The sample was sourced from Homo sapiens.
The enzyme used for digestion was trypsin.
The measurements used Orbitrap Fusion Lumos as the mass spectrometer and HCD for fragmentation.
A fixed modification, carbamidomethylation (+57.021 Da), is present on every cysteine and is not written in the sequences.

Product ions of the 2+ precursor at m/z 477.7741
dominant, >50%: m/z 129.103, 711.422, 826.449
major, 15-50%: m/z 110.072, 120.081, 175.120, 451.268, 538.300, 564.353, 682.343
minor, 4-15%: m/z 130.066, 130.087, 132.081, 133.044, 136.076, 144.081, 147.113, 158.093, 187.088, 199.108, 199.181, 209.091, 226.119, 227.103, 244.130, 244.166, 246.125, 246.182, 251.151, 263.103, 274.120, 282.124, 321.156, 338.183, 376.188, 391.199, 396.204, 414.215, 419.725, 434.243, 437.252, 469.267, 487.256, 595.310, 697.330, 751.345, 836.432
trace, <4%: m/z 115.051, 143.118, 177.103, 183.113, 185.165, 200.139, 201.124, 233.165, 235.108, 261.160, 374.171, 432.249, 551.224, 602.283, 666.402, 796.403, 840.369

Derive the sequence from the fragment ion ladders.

The neutral mass of the precursor (m/z 477.7741, 2+) is 953.534 Da.

y fragments, read from the C-terminus, starting with one water and one proton (19.018):
y1 175.120: +156.102 = R
y2 338.183: +163.063 = Y
y3 451.268: +113.085 = L/I
y4 564.353: +113.085 = L/I
y5 711.422: +147.069 = F
y6 826.449: +115.027 = D
From the last y ion up to MH+: 128.09 = K

b ladder, read from the N-terminal end, beginning with a proton (1.007):
b2 244.130: +243.123 = a gap consistent with D + K, or R + S
b3 391.199: +147.069 = F

The peptide in the match is KDFIIYR, at 953.533 Da by calculation. The masses do not tell L from I, so that choice is not read from the ladders.

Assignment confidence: near certain
Peaks accounted for: 120.081 F immonium, 136.076 Y immonium, 158.093 y1-NH3, 175.120 y1, 226.119 b2-H2O, 227.103 b2-NH3, 233.165 int. FI-CO, 235.108 int. DF-CO, 244.130 b2, 261.160 int. FI, 263.103 int. DF, 321.156 y2-NH3, 338.183 y2, 374.171 b3-NH3, 376.188 int. DFI, 391.199 b3, 434.243 y3-NH3, 451.268 y3, 469.267 precursor-NH3++, 487.256 b4-NH3, 564.353 y4, 711.422 y5, 826.449 y6